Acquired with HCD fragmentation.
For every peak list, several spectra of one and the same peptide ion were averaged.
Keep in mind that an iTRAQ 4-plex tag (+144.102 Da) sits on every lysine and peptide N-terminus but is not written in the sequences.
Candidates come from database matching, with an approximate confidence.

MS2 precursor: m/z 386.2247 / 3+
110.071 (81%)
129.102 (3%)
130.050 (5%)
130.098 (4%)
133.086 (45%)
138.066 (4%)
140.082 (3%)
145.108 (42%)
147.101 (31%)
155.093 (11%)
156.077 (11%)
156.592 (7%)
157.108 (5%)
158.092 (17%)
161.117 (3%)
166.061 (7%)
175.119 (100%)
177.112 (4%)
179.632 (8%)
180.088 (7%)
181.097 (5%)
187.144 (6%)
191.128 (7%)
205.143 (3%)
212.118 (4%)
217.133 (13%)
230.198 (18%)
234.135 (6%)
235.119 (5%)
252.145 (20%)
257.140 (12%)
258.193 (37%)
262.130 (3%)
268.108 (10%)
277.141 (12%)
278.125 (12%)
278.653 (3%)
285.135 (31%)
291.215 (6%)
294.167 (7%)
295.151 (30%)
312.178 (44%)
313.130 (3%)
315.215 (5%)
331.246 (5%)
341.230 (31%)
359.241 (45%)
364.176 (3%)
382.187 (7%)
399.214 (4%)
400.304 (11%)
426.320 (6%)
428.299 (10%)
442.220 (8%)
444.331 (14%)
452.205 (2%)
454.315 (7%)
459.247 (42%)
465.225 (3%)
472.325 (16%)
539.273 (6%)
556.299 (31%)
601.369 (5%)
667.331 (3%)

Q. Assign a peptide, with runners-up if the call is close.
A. LTLEPFHR
ID confidence: 99%
Could also be: none

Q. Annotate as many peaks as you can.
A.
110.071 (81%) H immonium
129.102 (3%) ?
130.050 (5%) ?
130.098 (4%) ?
133.086 (45%) ?
138.066 (4%) ?
140.082 (3%) ?
145.108 (42%) intact tag
147.101 (31%) ?
155.093 (11%) ?
156.077 (11%) ?
156.592 (7%) y2 2+
157.108 (5%) y1-H2O
158.092 (17%) y1-NH3
161.117 (3%) ?
166.061 (7%) ?
175.119 (100%) y1
177.112 (4%) ?
179.632 (8%) ?
180.088 (7%) ?
181.097 (5%) ?
187.144 (6%) ?
191.128 (7%) ?
205.143 (3%) ?
212.118 (4%) ?
217.133 (13%) ?
230.198 (18%) a1
234.135 (6%) ?
235.119 (5%) ?
252.145 (20%) ?
257.140 (12%) int. FH-CO
258.193 (37%) b1
262.130 (3%) ?
268.108 (10%) ?
277.141 (12%) ?
278.125 (12%) ?
278.653 (3%) y4 2+
285.135 (31%) int. FH
291.215 (6%) ?
294.167 (7%) y2-H2O
295.151 (30%) y2-NH3
312.178 (44%) y2
313.130 (3%) ?
315.215 (5%) ?
331.246 (5%) a2
341.230 (31%) b2-H2O
359.241 (45%) b2
364.176 (3%) ?
382.187 (7%) int. PFH
399.214 (4%) ?
400.304 (11%) ?
426.320 (6%) ?
428.299 (10%) ?
442.220 (8%) y3-NH3
444.331 (14%) a3
452.205 (2%) ?
454.315 (7%) b3-H2O
459.247 (42%) y3
465.225 (3%) ?
472.325 (16%) b3
539.273 (6%) y4-NH3
556.299 (31%) y4
601.369 (5%) b4
667.331 (3%) y5-H2O

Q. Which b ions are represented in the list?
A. b1, b2, b3 and b4.